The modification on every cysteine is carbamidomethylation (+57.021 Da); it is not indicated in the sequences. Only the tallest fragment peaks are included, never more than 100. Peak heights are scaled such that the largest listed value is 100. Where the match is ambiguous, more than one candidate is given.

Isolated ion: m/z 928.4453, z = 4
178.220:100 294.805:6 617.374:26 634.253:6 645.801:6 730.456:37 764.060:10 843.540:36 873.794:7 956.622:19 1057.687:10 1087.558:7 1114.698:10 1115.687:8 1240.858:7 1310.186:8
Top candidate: ESESCDCLQGFQLTHSLGGGTGSGMGTLLISK[GG]IR - 60%
Neutral mass: 3709.752 Da
Interpreted peaks: 617.374 y4, 730.456 y5 +I, 843.540 y6 +L, 956.622 y7 +L, 1057.687 y8 +T, 1114.698 y9 +G

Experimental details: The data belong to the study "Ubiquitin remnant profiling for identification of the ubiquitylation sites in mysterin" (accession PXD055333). Organism of origin: Homo sapiens. Sample details: strain: HEK293T; material: cells; genotype: mysterin RZ finger mutant (H4509A) overexpression; extract: K-ε-GG ubiquitin remnant peptide enrichment. Digestion protease: trypsin. The mass spectrometer used was Orbitrap Fusion Lumos, with HCD as the fragmentation method.